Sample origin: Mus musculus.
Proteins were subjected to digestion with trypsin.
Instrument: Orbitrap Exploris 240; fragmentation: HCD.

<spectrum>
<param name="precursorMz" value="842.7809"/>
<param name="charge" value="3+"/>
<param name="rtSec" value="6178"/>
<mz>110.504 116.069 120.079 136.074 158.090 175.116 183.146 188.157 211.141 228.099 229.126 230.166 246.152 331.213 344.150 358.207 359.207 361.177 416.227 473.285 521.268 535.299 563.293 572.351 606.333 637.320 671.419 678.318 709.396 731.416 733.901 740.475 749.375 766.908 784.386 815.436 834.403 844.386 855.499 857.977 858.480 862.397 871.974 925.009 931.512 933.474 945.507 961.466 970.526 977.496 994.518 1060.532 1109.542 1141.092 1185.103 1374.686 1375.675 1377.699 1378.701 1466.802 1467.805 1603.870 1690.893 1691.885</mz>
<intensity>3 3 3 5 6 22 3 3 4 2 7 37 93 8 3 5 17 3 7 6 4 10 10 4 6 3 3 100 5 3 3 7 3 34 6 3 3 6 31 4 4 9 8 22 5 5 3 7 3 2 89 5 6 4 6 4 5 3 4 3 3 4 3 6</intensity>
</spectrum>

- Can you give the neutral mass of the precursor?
  With 1.00728 as the proton mass, (m/z − 1.00728) × 3 = 2525.321 Da.

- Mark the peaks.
  175.116,y1 +R
246.152,y2 +A
361.177,y3 +D
637.320,y5 +YL
784.386,y6 +F
994.518,y8 +PL
1109.542,y9 +D
1466.802,y10 +K[+229.1629]
733.901,y10^2
925.009,y14^2
359.207,b1 +[+229.1629]-E
416.227,b2 +G
563.293,b3 +F
678.318,b4 +D
862.397,b6 +PS
961.466,b7 +V
1060.532,b8 +V
709.396,b9^2 +K[+229.1629]
766.908,b10^2 +D
815.436,b11^2 +P
871.974,b12^2 +L
945.507,b13^2 +F
1141.092,b16^2 +YLD
158.090,y1-17
229.126,y2-17
344.150,y3-17
977.496,y8-17
844.386,b6-18
331.213,a1
535.299,a3
834.403,a6
933.474,a7
183.146,internal PL-28
211.141,internal PL
358.207,internal PLF
473.285,internal K[+229.1629]D
521.268,internal PLFY
572.351,internal VK[+229.1629]D
671.419,internal VVK[+229.1629]D
740.475,internal PSVVK[+229.1629]
749.375,internal PLFYLD
855.499,internal PSVVK[+229.1629]D
120.079,imm F
136.074,imm Y
230.166,intact tag
1467.805,y10 iso1

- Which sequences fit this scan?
  [+229.1629]-EGFDPSVVK[+229.1629]DPLFYLDAR
Assignment confidence: 99%
Close rivals: none

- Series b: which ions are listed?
  b1, b2, b3, b4, b6, b7, b8, b9, b10, b11, b12, b13 and b16.

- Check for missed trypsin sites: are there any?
  1, on the C-terminal side of K9.

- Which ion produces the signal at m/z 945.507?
  The annotation at m/z 945.507 is b13^2, which stands for the first 13 residues (EGFDPSVVKDPLF), charge 2+.

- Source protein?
  Long-chain fatty acid transport protein 4 (Slc27a4, Q91VE0), residues 604 to 621.